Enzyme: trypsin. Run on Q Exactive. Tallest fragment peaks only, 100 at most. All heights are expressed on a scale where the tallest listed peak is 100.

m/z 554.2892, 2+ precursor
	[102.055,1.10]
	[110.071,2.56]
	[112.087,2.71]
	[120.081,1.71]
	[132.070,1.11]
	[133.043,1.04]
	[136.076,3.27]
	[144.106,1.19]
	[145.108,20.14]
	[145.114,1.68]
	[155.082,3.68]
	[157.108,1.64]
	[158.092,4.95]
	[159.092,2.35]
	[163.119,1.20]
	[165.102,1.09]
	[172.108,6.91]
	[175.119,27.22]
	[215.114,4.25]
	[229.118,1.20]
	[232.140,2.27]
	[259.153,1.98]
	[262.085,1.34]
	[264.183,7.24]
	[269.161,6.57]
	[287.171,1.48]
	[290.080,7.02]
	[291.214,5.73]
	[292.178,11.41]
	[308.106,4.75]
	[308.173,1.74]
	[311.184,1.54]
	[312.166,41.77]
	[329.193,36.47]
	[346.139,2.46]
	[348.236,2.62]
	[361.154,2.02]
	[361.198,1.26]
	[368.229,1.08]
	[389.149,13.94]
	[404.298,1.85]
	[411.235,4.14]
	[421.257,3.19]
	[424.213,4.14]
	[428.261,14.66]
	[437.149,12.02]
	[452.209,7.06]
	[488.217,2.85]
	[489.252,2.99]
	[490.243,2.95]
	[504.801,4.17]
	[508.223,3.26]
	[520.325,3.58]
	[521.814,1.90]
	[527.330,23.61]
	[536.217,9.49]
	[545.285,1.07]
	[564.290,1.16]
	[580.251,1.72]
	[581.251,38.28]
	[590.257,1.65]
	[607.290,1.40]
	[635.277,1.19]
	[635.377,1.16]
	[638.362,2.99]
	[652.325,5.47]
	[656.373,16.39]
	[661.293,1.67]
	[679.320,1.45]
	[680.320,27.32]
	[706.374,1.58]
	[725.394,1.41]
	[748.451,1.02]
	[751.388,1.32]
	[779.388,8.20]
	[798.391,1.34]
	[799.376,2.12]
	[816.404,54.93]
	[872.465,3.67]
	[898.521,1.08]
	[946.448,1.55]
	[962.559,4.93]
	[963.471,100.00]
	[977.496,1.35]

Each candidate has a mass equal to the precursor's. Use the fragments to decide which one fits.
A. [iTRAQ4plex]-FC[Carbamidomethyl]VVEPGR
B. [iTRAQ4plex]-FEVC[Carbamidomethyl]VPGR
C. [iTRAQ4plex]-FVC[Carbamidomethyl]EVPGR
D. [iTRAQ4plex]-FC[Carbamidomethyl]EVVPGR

Option D.

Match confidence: 99%
Ions assigned:
| m/z | ion |
|---|---|
| 175.119 | y1 |
| 232.140 | y2 |
| 329.193 | y3 |
| 428.261 | y4 |
| 527.330 | y5 |
| 656.373 | y6 |
| 816.404 | y7 |
| 292.178 | b1 |
| 452.209 | b2 |
| 581.251 | b3 |
| 680.320 | b4 |
| 779.388 | b5 |
| 157.108 | y1-H2O |
| 158.092 | y1-NH3 |
| 215.114 | y2-NH3 |
| 311.184 | y3-H2O |
| 312.166 | y3-NH3 |
| 411.235 | y4-NH3 |
| 638.362 | y6-H2O |
| 798.391 | y7-H2O |
| 799.376 | y7-NH3 |
| 264.183 | a1 |
| 424.213 | a2 |
| 652.325 | a4 |
| 751.388 | a5 |
| 545.285 | precursor-H2O(2+) |
| 155.082 | internal PG |
| 229.118 | internal EV |
| 262.085 | internal C[Carbamidomethyl]E-CO |
| 290.080 | internal C[Carbamidomethyl]E |
| 389.149 | internal C[Carbamidomethyl]EV |
| 488.217 | internal C[Carbamidomethyl]EVV |
| 102.055 | immonium E |
| 112.087 | immonium R-NH3 |
| 120.081 | immonium F |
| 133.043 | immonium C(cam) |
| 145.108 | cleaved tag |